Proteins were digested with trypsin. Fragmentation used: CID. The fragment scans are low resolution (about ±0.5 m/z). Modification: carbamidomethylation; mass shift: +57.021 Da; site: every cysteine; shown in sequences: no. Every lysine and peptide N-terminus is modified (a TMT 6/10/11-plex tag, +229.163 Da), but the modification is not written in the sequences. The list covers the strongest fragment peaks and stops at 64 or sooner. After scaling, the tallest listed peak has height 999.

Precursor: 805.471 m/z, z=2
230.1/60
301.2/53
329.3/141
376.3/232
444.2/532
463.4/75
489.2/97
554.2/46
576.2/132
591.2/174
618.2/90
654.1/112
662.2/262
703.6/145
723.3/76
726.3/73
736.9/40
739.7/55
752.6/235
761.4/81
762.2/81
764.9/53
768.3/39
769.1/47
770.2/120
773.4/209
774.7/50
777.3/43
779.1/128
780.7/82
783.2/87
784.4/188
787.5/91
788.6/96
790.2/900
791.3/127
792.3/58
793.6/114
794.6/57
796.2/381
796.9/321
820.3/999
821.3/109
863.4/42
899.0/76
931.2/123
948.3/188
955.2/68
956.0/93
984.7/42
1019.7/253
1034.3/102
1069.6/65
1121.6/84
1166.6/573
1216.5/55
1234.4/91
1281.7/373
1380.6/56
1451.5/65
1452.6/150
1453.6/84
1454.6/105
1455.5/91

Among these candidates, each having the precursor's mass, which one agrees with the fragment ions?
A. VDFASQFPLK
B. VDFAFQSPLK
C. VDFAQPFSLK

C, sequence VDFAQPFSLK.

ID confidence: 99%
Annotation: 376.3: y1, 489.2: y2, 576.2: y3, 723.3: y4, 820.3: y5, 948.3: y6, 1019.7: y7, 1166.6: y8, 1281.7: y9, 329.3: b1, 444.2: b2, 591.2: b3, 662.2: b4, 790.2: b5, 1034.3: b7, 1121.6: b8, 1234.4: b9, 773.4: b5-NH3, 1216.5: b9-H2O, 301.2: a1, 796.2: p-H2O++, 791.3: b5 isotope, 821.3: y5 isotope